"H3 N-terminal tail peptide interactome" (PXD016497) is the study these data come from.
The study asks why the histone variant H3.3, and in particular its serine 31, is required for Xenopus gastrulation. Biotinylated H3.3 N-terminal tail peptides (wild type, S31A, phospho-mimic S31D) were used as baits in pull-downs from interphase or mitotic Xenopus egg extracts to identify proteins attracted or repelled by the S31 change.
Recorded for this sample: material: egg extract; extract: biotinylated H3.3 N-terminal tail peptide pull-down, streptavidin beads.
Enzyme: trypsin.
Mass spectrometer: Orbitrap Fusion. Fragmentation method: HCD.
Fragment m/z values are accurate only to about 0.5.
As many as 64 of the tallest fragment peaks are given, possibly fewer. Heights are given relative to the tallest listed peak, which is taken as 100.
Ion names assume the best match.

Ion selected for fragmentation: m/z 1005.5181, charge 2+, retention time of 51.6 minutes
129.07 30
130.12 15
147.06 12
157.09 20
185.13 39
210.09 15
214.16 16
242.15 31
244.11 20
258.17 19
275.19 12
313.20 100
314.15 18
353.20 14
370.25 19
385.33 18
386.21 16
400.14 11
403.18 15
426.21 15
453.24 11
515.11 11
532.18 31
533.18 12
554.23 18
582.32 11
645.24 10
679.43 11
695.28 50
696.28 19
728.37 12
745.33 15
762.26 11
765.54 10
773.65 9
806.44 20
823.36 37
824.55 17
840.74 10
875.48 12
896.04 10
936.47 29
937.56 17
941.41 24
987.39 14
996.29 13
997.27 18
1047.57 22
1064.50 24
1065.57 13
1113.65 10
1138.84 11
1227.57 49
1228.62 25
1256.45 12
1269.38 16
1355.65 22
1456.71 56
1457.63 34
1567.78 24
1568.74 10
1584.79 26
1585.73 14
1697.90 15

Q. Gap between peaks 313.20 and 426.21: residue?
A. With a residue mass of 113.08, leucine or isoleucine (L/I) matches the gap of 113.01.

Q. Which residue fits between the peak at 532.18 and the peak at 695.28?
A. Difference 163.10, in line with tyrosine (Y) (residue mass 163.06).

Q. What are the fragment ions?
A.
| m/z | ion |
|---|---|
| 147.06 | y1 +K |
| 275.19 | y2 +Q |
| 403.18 | y3 +Q |
| 532.18 | y4 +E |
| 695.28 | y5 +Y |
| 823.36 | y6 +Q |
| 936.47 | y7 +L |
| 1064.50 | y8 +Q |
| 1227.57 | y9 +Y |
| 1355.65 | y10 +Q |
| 1456.71 | y11 +T |
| 1584.79 | y12 +Q |
| 1697.90 | y13 +I |
| 185.13 | b2 +AL |
| 313.20 | b3 +Q |
| 426.21 | b4 +I |
| 554.23 | b5 +Q |
| 129.07 | y1-H2O |
| 258.17 | y2-NH3 |
| 806.44 | y6-NH3 |
| 765.54 | b7-H2O |
| 157.09 | a2 |
| 533.18 | y4 13C |
| 696.28 | y5 13C |
| 824.55 | y6 13C |
| 937.56 | y7 13C |
| 1065.57 | y8 13C |
| 1228.62 | y9 13C |
| 1457.63 | y11 13C |
| 1585.73 | y12 13C |

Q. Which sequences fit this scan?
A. ALQIQTQYQLQYEQQK
Conf.: 0.99

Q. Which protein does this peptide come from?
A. Spindle assembly abnormal protein 6 homolog (sas6, Q6NRG6), residues 225 to 240 (other genes whose proteins hold it: 2).

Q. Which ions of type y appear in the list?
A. y1, y2, y3, y4, y5, y6, y7, y8, y9, y10, y11, y12 and y13.

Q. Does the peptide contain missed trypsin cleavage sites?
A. Missed cleavages: none.

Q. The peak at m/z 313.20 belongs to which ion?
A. The identity of the m/z 313.20 peak is b3: the first 3 residues (ALQ), charge 1+.